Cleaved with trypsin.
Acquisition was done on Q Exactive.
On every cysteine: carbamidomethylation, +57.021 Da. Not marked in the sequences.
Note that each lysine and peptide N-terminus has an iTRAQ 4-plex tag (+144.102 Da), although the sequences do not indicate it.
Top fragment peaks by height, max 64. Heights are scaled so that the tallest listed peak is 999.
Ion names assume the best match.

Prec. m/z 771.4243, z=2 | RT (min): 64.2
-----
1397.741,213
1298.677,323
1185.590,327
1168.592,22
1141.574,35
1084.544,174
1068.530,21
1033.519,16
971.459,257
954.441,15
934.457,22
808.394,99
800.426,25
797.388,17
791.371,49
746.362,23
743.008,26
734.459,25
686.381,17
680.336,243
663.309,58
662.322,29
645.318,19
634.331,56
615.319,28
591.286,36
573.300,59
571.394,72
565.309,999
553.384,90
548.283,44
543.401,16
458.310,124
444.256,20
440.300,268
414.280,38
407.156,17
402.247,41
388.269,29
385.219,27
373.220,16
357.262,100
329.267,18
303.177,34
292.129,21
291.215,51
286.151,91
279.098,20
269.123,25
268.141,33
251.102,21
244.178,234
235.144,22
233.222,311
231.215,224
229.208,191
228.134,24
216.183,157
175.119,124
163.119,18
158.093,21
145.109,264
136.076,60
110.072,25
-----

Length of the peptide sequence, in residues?
The peptide has 11 residues.

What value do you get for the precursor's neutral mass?
1540.834 Da, found by subtracting 1.00728 from the m/z and multiplying the difference by 2.

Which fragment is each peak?
y1 = 175.119, y2 = 303.177, y3 = 402.247, y4 = 565.309, y5 = 680.336, y6 = 808.394, y7 = 971.459, y8 = 1084.544, y9 = 1185.590, y10 = 1298.677, b1 = 244.178, b2 = 357.262, b3 = 458.310, b4 = 571.394, b5 = 734.459, y1-NH3 = 158.093, y2-NH3 = 286.151, y3-NH3 = 385.219, y4-NH3 = 548.283, y5-NH3 = 663.309, y6-NH3 = 791.371, y7-NH3 = 954.441, b3-H2O = 440.300, b4-H2O = 553.384, a1 = 216.183, a2 = 329.267, a4 = 543.401, internal-VQ = 228.134, internal-N(deam)Y-CO = 251.102, internal-N(deam)Y = 279.098, internal-YQ = 292.129, internal-YQN(deam) = 407.156, immonium Y = 136.076, whole tag = 145.109

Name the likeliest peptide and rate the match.
#1 VITLYQN(deam)YVQR (prob. 99%)

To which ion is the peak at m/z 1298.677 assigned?
At m/z 1298.677 the ion is y10, which denotes the last 10 residues (ITLYQNYVQR), charge 1+.